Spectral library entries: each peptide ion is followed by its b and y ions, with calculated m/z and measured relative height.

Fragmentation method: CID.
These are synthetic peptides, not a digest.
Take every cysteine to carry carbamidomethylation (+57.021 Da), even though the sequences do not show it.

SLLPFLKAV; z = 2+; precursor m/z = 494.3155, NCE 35
189.123	3	y2
201.123	27	b2
215.655	2	y4^2
314.207	37	b3
317.218	4	y3
337.715	10	y6^2
394.257	31	y7^2
430.302	1	y4
435.776	10	b8^2
558.329	1	b5
577.371	2	y5
671.413	5	b6
674.424	100	y6
787.508	14	y7
799.508	6	b7
870.545	9	b8

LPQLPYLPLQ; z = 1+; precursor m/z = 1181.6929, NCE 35
339.203	3	b3
357.213	6	y3
452.287	4	b4
470.297	4	y4
712.403	22	b6
730.413	26	y6
825.487	100	b7
843.497	10	y7
922.540	2	b8
971.556	3	y8
1035.624	22	b9
1068.609	3	y9

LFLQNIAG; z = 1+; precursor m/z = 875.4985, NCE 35
261.160	1	b2
374.203	1	y4
502.262	6	y5
615.346	7	y6
616.345	14	b5
729.429	100	b6
762.414	3	y7
800.466	50	b7

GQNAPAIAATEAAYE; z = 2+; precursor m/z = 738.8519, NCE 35
300.130	2	b3
311.124	13	y2
371.167	14	b4
382.161	3	y3
453.198	7	y4
539.257	6	b6
582.241	7	y5
652.341	86	b7
683.288	26	y6
723.378	35	b8
754.325	28	y7
794.416	22	b9
825.362	100	y8
895.463	8	b10
938.447	9	y9
1009.484	1	y10
1024.506	10	b11
1095.543	6	b12
1106.536	39	y11
1166.580	25	b13
1177.573	3	y12
1329.643	7	b14

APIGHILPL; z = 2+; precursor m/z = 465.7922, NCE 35
229.155	71	y2
342.239	5	y3
351.719	1	b7^2
381.747	2	y7^2
400.245	23	b8^2
430.274	7	y8^2
476.262	1	b5
589.346	6	b6
649.403	3	y6
702.430	100	b7
762.487	3	y7

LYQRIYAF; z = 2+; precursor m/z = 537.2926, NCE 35
166.086	36	y1
237.123	47	y2
277.155	76	b2
399.219	2	y6^2
400.187	16	y3
405.213	17	b3
419.235	9	b6^2
454.753	78	b7^2
480.751	8	y7^2
513.271	6	y4
561.314	12	b4
669.372	13	y5
674.398	35	b5
797.430	64	y6
837.462	100	b6
908.499	80	b7
960.494	3	y7

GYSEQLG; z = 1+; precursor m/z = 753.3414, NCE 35
317.182	3	y3
437.167	2	b4
533.257	3	y5
565.225	20	b5
678.309	100	b6

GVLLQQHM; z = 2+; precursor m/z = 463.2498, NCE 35
150.058	1	y1
157.097	8	b2
270.181	33	b3
287.117	6	y2
328.663	2	y5^2
383.265	21	b4
385.205	100	y6^2
388.724	4	b7^2
415.176	15	y3
434.739	1	y7^2
511.324	10	b5
543.234	46	y4
639.382	5	b6
656.318	43	y5
769.403	29	y6
776.441	3	b7

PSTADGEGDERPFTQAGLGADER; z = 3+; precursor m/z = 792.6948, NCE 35
286.140	3	b3
304.162	31	y2
357.177	3	b4
472.204	23	b5
490.226	1	y4
547.247	10	y5
558.234	2	b11^2
631.312	3	y12^2
658.268	8	b7
660.331	4	y6
680.294	2	b13^2
709.363	11	y13^2
715.289	2	b8
717.353	12	y7
730.818	2	b14^2
773.884	96	y14^2
788.390	1	y8
830.316	32	b9
831.398	17	y15^2
858.877	2	b17^2
859.908	48	y16^2
915.419	8	b18^2
916.448	7	y9
924.430	10	y17^2
943.929	5	b19^2
952.940	100	y18^2
959.359	3	b10
979.448	2	b20^2
1010.454	57	y19^2
1017.496	2	y10
1036.961	72	b21^2
1045.972	30	y20^2
1096.496	50	y21^2
1101.483	4	b22^2
1115.460	4	b11
1140.012	32	y22^2
1261.617	4	y12
1359.581	1	b13
1716.746	1	b17

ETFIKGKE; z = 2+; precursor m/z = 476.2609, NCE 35
148.060	32	y1
231.098	15	b2
276.155	8	y2
287.682	18	y5^2
333.177	77	y3
338.687	2	b6^2
361.216	72	y6^2
378.166	14	b3
402.734	58	b7^2
411.740	84	y7^2
461.272	100	y4
491.250	9	b4
574.356	65	y5
619.345	3	b5
676.366	7	b6
721.424	82	y6
804.461	33	b7
822.472	15	y7

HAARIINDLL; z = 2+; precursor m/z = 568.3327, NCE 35
209.103	4	b2
245.186	3	y2
388.730	4	b7^2
428.766	2	y7^2
436.242	4	b4
446.243	75	b8^2
474.256	2	y4
502.785	100	b9^2
549.326	2	b5
662.410	6	b6
776.453	3	b7
856.525	2	y7
891.480	5	b8
927.562	7	y8
998.599	4	y9
1004.564	4	b9

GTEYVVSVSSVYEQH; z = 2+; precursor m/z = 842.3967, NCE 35
284.135	6	y2
288.119	1	b3
413.178	18	y3
451.182	4	b4
474.725	2	y8^2
518.241	3	y9^2
550.251	16	b5
567.775	4	y10^2
576.241	100	y4
617.309	3	y11^2
649.319	28	b6
675.310	22	y5
698.841	3	y12^2
736.351	18	b7
762.342	64	y6
763.362	47	y13^2
813.886	22	y14^2
849.374	62	y7
922.452	20	b9
948.442	33	y8
1009.484	4	b10
1035.474	92	y9
1108.552	19	b11
1134.543	59	y10
1233.611	9	y11
1271.615	16	b12
1396.674	2	y12
1400.658	6	b13
1528.717	14	b14